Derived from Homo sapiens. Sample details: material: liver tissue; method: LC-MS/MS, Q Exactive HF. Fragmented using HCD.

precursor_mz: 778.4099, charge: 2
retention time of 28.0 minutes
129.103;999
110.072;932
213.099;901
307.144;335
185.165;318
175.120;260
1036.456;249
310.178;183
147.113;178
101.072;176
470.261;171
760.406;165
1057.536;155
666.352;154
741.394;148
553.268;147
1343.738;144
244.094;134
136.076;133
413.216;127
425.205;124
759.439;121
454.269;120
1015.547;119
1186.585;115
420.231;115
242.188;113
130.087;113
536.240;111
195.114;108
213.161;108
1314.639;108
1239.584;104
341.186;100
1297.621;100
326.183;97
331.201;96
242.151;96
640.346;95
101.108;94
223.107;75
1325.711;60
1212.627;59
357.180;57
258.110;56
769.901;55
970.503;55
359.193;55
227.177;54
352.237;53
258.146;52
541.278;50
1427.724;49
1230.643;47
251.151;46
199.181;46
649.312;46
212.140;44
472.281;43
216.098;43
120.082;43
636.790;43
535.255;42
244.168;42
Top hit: KLQESTQTVQSLHG
Certainty: 99%
Mods: none | Molecular formula: C65H110N20O24 | Calculated mass: 1554.8002 Da | Precursor mass error: +3.3 ppm | Matched intensity: 42% | Precursor neutral mass: 1554.805 Da | Stretches of unproven order: T6-Q7, H13-G14
Identified fragments:
110.072,Imm-H
213.099,y2
101.072,Imm-Q
1057.536,y10
741.394,y7
1343.738,b12
413.216,y4
1015.547,b9
1186.585,y11
242.188,b2
1314.639,y12
1297.621,y12-NH3
326.183,y3
640.346,y6
101.108,a1
1325.711,b12-H2O
1212.627,b11-H2O
769.901,prec-NH3²⁺
970.503,y9
352.237,b3-H2O
541.278,y5
1427.724,y13
1230.643,b11
649.312,y12-NH3²⁺